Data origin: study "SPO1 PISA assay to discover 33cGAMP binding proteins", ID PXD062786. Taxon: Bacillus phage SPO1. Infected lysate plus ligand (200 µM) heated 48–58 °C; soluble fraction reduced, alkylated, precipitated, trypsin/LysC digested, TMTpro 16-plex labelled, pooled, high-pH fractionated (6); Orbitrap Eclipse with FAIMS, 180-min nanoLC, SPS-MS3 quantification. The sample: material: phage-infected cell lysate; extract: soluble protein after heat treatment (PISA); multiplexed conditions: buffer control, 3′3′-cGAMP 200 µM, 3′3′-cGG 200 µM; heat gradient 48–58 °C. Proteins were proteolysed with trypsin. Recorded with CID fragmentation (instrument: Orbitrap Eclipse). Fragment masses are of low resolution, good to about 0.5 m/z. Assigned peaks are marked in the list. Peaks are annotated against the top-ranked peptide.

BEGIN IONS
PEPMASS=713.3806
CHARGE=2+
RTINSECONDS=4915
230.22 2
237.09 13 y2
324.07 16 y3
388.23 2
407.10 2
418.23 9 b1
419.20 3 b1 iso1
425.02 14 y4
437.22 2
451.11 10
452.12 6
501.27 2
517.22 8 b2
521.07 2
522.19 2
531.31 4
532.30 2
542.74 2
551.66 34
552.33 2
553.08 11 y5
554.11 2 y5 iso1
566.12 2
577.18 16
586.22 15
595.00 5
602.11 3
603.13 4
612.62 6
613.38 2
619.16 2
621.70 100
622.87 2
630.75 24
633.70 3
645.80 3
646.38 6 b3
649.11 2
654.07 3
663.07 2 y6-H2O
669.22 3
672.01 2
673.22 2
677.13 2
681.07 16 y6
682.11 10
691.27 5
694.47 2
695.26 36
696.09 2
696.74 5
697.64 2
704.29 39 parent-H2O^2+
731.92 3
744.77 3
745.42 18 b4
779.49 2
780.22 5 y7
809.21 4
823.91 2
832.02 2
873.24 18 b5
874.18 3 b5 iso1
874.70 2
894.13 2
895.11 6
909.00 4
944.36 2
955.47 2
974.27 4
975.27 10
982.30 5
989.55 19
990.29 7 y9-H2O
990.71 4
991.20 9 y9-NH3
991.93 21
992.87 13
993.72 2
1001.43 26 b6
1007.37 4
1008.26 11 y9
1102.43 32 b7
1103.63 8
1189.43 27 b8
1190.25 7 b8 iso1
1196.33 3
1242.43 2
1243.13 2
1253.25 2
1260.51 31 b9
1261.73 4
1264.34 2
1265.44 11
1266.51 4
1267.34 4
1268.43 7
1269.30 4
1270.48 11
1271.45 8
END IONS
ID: (tmtpro)-LVEVQQTSAM(ox)
Match confidence: 0.99
Elemental formula: C54[13C]7H105N13[15N]2O21S | Precursor mass error: -2.8 ppm | Intensity explained: 39% | Backbone bonds with an ion: 9 of 9 | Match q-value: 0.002 | Measured neutral mass: 1424.747 Da | Residues the ladder does not order: none